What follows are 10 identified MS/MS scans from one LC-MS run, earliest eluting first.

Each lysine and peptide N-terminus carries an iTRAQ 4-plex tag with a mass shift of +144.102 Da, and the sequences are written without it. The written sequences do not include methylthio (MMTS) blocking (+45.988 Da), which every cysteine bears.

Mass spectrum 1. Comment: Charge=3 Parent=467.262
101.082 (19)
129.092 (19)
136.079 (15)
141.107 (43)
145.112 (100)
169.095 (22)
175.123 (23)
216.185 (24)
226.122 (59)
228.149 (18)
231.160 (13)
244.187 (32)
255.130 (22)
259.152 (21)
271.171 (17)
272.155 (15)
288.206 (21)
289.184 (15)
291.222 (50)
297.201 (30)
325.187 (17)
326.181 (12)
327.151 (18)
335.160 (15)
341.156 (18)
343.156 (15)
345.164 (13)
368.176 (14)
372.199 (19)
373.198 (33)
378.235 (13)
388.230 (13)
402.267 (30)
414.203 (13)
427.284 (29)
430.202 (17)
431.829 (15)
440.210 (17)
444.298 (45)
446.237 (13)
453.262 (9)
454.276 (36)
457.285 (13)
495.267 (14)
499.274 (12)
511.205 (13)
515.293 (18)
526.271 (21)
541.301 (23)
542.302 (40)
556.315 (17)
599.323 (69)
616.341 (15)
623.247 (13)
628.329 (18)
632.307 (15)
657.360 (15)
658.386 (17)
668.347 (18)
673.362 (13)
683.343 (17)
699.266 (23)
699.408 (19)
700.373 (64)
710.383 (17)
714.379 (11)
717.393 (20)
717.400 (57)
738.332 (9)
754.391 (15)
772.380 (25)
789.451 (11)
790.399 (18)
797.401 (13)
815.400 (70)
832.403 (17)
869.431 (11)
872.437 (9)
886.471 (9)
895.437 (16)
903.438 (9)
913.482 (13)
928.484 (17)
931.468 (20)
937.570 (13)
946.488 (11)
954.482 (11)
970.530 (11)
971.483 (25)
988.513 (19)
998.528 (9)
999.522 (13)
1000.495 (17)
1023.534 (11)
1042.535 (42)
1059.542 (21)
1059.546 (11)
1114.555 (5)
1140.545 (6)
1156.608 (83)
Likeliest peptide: VPAGVDTGDRIR
Confidence: 0.99
Elemental formula: C56[13C]3H102N19[15N]O19
Identified fragments: y2 at 288.206; y3 at 444.298; y5 at 616.341; y6 at 717.400; y9 at 988.513; y10 at 1059.546; y11 at 1156.608; y2-NH3 at 271.171; y3-NH3 at 427.284; y4-NH3 at 542.302; y5-NH3 at 599.323; y6-NH3 at 700.373; y7-NH3 at 815.400; y8-H2O at 913.482; y9-NH3 at 971.483; y10-NH3 at 1042.535; a1 at 216.185; internal PAGV at 325.187; internal TGDR at 430.202; internal PAGVD at 440.210

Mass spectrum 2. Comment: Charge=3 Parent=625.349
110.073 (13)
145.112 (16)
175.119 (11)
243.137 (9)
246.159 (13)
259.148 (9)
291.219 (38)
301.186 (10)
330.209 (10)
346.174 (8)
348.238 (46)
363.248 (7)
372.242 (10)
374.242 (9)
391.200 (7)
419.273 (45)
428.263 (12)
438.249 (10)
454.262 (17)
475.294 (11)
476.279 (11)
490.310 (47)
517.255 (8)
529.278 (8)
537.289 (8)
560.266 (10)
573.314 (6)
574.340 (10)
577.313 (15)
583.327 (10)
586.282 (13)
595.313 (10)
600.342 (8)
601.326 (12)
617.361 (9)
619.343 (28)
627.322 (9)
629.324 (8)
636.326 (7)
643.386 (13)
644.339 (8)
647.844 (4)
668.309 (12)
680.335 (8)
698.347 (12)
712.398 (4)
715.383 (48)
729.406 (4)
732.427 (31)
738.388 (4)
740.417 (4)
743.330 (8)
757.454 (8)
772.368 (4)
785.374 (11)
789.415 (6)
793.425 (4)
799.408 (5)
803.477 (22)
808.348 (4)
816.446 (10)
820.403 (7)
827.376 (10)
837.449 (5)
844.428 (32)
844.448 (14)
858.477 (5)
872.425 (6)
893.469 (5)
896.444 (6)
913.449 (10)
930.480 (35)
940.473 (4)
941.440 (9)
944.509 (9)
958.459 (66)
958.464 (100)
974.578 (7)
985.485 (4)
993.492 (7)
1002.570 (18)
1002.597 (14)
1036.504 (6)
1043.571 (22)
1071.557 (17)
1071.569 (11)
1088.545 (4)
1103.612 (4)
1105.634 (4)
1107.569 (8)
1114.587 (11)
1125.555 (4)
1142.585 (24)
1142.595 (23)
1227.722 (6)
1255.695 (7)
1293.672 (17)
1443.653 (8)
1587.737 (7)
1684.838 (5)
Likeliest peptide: ARVEDENIALEAAGK
Confidence: 0.99
Elemental formula: C74[13C]6H136N22[15N]2O27
Identified fragments: y1 at 291.219; y2 at 348.238; y3 at 419.273; y4 at 490.310; y5 at 619.343; y6 at 732.427; y7 at 803.477; b2 at 372.242; b5 at 715.383; b6 at 844.428; b7 at 958.464; b8 at 1071.557; b9 at 1142.595; b10 at 1255.695; y11-NH3++ at 629.324; b4-NH3 at 583.327; b5-NH3 at 698.347; b7-H2O at 940.473; b7-NH3 at 941.440; b9-NH3 at 1125.555; a7 at 930.480

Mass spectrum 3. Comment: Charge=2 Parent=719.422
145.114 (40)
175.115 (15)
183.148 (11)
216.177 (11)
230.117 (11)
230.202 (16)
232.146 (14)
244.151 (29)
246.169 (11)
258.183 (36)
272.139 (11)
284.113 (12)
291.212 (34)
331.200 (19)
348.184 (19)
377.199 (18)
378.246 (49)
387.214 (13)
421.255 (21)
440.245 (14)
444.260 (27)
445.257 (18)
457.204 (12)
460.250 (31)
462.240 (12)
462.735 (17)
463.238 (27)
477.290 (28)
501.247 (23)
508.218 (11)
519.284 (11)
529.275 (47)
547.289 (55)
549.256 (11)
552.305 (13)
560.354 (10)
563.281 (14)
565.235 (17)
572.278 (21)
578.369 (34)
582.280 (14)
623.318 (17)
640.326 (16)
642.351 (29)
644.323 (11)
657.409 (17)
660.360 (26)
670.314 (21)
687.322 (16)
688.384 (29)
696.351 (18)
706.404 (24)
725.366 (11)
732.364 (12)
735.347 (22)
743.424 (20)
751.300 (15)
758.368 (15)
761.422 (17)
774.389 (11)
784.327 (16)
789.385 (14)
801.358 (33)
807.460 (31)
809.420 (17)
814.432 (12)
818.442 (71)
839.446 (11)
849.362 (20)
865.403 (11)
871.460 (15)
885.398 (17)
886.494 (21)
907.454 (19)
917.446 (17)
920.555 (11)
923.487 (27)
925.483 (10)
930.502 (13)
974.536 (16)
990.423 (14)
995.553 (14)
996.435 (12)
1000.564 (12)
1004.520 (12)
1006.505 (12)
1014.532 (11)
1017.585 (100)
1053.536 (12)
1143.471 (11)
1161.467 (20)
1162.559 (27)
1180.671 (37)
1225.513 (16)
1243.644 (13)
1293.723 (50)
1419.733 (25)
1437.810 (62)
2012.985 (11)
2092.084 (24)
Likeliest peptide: LYPLTQTVSK
Confidence: 0.90
Elemental formula: C61[13C]6H112N14[15N]2O18
Identified fragments: y1 at 291.212; y2 at 378.246; y4 at 578.369; y6 at 807.460; y7 at 920.555; y9 at 1180.671; b2 at 421.255; y4-H2O at 560.354; y8-NH3 at 1000.564; a1 at 230.202

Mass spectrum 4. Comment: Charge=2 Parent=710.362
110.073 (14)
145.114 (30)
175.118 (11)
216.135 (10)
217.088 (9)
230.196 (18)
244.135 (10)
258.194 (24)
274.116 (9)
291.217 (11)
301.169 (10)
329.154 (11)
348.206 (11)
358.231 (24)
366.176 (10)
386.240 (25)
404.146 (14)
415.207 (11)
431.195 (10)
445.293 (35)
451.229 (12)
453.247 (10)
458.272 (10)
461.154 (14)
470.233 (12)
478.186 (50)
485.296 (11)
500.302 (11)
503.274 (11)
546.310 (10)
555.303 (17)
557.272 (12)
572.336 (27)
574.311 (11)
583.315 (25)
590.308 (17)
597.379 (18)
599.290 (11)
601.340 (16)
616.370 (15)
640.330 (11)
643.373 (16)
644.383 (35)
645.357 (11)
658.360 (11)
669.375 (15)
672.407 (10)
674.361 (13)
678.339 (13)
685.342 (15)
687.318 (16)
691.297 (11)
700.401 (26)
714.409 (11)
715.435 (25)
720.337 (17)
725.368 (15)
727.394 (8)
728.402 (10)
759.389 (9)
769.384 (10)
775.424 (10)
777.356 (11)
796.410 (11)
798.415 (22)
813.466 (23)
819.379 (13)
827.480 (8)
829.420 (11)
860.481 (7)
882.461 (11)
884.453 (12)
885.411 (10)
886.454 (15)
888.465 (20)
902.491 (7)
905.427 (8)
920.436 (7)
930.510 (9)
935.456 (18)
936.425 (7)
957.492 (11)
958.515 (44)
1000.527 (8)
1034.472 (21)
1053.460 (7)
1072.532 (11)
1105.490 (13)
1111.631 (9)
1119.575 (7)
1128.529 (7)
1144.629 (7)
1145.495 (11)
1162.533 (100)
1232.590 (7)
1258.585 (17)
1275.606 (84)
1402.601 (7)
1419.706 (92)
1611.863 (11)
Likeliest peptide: IGANTVIEGPCR
Confidence: 0.99
Elemental formula: C56[13C]3H102N17[15N]O18S2
Identified fragments: y1 at 175.118; y4 at 478.186; y7 at 819.379; y8 at 920.436; y9 at 1034.472; y11 at 1162.533; b1 at 258.194; b4 at 500.302; b5 at 601.340; b6 at 700.401; y3-NH3 at 404.146; y11-NH3 at 1145.495; a1 at 230.196; precursor at 1419.706

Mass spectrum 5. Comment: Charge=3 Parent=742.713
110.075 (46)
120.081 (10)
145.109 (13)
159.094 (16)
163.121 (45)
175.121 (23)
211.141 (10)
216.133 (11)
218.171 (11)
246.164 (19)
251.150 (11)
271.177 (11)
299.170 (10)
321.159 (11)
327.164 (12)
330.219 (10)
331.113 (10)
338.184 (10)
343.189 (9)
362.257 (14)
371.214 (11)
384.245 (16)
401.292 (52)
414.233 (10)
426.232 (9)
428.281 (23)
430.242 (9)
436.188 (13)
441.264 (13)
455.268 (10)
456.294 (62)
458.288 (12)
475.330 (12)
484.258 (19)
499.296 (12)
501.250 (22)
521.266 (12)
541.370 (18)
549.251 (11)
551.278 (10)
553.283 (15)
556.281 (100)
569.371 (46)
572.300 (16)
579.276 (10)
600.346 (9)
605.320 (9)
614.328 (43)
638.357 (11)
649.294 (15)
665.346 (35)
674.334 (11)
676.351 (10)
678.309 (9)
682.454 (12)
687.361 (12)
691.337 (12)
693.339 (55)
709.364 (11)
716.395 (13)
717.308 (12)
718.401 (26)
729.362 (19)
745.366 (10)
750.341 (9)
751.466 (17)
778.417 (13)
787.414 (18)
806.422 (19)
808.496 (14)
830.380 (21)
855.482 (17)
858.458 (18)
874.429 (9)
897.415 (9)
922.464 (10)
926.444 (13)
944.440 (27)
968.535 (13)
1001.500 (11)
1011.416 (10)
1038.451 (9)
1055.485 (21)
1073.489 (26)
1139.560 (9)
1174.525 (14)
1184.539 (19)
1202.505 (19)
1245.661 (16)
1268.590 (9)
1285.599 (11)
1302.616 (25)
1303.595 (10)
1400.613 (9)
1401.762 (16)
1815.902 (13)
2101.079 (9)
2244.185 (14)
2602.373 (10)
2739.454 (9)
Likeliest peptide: TPLIISGPTEENTDLYYR
Confidence: 0.99
Elemental formula: C97[13C]3H156N23[15N]O33
Identified fragments: y1 at 175.121; y2 at 338.184; y3 at 501.250; y4 at 614.328; y5 at 729.362; y7 at 944.440; y8 at 1073.489; y10 at 1303.595; y11 at 1400.613; b3 at 456.294; b4 at 569.371; b5 at 682.454; y2-NH3 at 321.159; y7-H2O at 926.444; y8-H2O at 1055.485; y9-H2O at 1184.539; b7-H2O at 808.496; intact tag at 145.109

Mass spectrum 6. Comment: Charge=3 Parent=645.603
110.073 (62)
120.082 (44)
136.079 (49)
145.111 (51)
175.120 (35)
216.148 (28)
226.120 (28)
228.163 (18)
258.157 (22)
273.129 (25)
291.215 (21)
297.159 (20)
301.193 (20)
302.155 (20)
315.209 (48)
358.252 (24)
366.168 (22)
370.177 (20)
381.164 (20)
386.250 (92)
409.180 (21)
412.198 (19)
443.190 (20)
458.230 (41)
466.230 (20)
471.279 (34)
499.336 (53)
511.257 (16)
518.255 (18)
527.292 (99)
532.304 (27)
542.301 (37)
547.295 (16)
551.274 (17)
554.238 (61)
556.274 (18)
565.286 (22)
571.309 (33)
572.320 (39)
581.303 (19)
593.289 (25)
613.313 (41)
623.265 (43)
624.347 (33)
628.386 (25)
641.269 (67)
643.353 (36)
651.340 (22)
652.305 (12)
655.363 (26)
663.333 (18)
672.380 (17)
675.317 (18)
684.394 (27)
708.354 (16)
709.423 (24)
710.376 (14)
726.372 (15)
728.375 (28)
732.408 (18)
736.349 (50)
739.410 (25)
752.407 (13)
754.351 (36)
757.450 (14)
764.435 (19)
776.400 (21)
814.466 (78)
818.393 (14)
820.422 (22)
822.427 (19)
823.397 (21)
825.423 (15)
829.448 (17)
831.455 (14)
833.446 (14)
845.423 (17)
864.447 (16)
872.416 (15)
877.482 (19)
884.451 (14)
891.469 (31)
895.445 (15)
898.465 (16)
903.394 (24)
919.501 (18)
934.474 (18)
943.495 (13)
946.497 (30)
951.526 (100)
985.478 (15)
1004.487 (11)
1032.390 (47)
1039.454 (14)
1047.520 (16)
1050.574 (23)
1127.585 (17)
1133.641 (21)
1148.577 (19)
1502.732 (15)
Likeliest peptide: YMDSICEPQASAETLS
Confidence: 0.90
Elemental formula: C77[13C]3H127N18[15N]O30S3
Identified fragments: b3 at 554.238; b4 at 641.269; b5 at 754.351; b7 at 1032.390; b4-H2O at 623.265; b5-H2O at 736.349; Y immonium at 136.079; intact tag at 145.111

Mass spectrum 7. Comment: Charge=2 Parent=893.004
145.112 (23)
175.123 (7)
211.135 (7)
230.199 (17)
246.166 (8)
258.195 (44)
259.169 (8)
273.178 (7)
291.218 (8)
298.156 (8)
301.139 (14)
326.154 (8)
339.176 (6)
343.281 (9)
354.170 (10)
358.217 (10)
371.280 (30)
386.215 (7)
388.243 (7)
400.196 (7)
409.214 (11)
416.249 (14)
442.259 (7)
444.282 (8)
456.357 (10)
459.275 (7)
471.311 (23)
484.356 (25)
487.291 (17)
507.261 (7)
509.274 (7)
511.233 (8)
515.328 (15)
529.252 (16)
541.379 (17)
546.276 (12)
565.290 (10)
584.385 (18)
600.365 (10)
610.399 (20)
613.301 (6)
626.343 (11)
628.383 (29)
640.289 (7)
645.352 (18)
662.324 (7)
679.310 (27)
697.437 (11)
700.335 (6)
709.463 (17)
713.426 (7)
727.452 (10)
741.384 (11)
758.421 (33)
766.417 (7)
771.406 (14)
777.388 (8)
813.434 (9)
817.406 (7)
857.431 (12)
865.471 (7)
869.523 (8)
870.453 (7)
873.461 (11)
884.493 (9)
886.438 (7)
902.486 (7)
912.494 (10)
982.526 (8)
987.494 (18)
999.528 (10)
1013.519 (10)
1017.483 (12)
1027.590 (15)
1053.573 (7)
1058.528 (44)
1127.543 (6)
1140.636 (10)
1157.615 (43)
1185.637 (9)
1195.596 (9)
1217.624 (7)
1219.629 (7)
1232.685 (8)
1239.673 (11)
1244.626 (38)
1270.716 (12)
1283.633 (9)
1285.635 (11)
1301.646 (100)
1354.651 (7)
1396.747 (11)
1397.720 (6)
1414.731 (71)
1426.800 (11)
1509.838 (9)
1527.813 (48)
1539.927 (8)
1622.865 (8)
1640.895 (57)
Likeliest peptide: LLLGSVANDIVHYAR
Confidence: 0.99
Elemental formula: C78[13C]3H133N22[15N]O22
Identified fragments: y3 at 409.214; y4 at 546.276; y5 at 645.352; y6 at 758.421; y7 at 873.461; y8 at 987.494; y9 at 1058.528; y10 at 1157.615; y11 at 1244.626; y12 at 1301.646; y13 at 1414.731; y14 at 1527.813; b1 at 258.195; b2 at 371.280; b3 at 484.356; b4 at 541.379; b9 at 1027.590; y4-NH3 at 529.252; y6-NH3 at 741.384; y12-H2O at 1283.633; y13-H2O at 1396.747; y13-NH3 at 1397.720; y14-H2O at 1509.838; b5-H2O at 610.399; b6-H2O at 709.463; a1 at 230.199; a2 at 343.281; a3 at 456.357; precursor-NH3++ at 884.493; internal VHY at 400.196

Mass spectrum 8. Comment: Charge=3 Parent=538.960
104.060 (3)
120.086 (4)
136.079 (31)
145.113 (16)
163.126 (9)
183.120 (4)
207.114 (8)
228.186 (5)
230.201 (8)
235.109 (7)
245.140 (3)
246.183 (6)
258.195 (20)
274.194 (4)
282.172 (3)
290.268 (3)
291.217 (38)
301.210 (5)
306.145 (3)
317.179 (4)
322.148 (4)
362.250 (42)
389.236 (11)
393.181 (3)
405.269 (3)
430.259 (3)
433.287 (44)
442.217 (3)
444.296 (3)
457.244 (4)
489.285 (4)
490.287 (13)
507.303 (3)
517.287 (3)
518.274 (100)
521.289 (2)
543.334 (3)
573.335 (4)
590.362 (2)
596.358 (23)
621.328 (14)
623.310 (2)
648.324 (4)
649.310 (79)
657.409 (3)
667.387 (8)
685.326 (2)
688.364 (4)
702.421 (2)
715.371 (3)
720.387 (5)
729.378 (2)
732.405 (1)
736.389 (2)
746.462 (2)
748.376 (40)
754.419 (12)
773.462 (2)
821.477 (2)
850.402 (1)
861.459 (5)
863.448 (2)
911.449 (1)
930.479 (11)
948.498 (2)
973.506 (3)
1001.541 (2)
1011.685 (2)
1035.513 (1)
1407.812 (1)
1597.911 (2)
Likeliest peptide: IMEMVLSAYAAK
Confidence: 0.99
Elemental formula: C67[13C]6H123N15[15N]2O19S2
Identified fragments: y1 at 291.217; y2 at 362.250; y3 at 433.287; y4 at 596.358; y5 at 667.387; y6 at 754.419; b1 at 258.195; b2 at 389.236; b3 at 518.274; b4 at 649.310; b5 at 748.376; b6 at 861.459; b7 at 948.498; y1-NH3 at 274.194; b7-H2O at 930.479; b8-H2O at 1001.541; a1 at 230.201; a3 at 490.287; a5 at 720.387; internal AY at 235.109; internal AYA at 306.145

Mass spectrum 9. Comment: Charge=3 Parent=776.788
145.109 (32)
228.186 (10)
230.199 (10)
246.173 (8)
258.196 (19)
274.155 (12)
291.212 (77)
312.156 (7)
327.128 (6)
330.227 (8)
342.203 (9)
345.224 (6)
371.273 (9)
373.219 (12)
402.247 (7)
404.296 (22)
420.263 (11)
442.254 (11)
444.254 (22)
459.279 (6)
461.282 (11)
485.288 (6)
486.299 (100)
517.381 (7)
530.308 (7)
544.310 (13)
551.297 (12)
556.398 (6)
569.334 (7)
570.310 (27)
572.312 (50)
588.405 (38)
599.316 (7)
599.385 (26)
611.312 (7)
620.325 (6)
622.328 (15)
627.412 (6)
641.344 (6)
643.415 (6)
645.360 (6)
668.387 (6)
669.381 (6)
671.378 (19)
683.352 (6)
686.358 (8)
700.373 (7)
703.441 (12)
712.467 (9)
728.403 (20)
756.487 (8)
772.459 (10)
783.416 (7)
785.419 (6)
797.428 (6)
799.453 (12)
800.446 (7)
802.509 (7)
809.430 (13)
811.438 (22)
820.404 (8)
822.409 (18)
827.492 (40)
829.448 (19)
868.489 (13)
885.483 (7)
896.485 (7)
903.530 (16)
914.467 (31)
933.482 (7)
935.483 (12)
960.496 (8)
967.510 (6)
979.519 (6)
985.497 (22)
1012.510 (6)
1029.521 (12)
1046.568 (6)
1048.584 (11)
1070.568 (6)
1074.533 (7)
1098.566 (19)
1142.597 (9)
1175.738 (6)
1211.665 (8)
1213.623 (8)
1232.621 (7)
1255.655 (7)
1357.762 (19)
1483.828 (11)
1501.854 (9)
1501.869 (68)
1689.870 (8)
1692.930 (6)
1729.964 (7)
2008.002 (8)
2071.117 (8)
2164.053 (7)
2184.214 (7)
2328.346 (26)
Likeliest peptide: LLDILDPNDKTVDALIK
Confidence: 0.99
Elemental formula: C97[13C]9H182N23[15N]3O31
Identified fragments: y1 at 291.212; y2 at 404.296; y3 at 517.381; y4 at 588.405; y5 at 703.441; y6 at 802.509; y8 at 1175.738; y11 at 1501.869; y13 at 1729.964; b1 at 258.196; b2 at 371.273; b3 at 486.299; b4 at 599.385; b5 at 712.467; b6 at 827.492; y12-NH3++ at 800.446; a1 at 230.199; precursor at 2328.346; internal DPN at 327.128; internal PNDKT at 700.373; intact tag at 145.109

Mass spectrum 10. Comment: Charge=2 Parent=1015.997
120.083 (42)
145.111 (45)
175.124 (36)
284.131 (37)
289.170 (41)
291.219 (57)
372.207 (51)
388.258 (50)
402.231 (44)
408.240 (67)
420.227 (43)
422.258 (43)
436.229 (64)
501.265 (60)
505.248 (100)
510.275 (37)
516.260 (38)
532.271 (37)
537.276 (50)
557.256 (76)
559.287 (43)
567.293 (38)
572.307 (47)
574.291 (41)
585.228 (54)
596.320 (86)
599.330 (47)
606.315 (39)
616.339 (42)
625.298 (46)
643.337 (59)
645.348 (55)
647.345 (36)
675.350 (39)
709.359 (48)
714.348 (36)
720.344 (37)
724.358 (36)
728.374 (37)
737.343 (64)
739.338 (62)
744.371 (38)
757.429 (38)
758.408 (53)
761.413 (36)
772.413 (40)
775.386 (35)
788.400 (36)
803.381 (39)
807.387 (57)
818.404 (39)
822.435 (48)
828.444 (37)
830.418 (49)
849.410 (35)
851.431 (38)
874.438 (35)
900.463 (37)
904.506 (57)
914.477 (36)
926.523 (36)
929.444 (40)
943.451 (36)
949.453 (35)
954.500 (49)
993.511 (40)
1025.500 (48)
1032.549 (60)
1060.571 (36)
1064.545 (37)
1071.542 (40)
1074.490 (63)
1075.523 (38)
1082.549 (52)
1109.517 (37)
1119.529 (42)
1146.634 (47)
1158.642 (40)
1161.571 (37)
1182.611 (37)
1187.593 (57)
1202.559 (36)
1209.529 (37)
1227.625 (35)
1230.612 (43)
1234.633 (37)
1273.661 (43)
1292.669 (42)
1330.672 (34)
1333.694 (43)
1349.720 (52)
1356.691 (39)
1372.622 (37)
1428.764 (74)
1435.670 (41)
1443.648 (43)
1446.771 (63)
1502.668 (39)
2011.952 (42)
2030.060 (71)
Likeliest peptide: GSFCPGPLMELISSMK
Confidence: 0.99
Elemental formula: C83[13C]6H147N19[15N]2O24S4
Identified fragments: y1 at 291.219; y2 at 422.258; y4 at 596.320; y8 at 1082.549; y11 at 1349.720; y12 at 1446.771; b3 at 436.229; b4 at 585.228; b8 at 949.453; b10 at 1209.529; b12 at 1435.670; y8-H2O at 1064.545; y12-H2O at 1428.764; a3 at 408.240; F immonium at 120.083; intact tag at 145.111

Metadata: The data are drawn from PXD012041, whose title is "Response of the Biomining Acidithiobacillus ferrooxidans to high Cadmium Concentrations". The sample analysed here came from Acidithiobacillus ferrooxidans ATCC 53993. Enzymatic digestion was performed using trypsin. Spectrometer: TripleTOF 5600.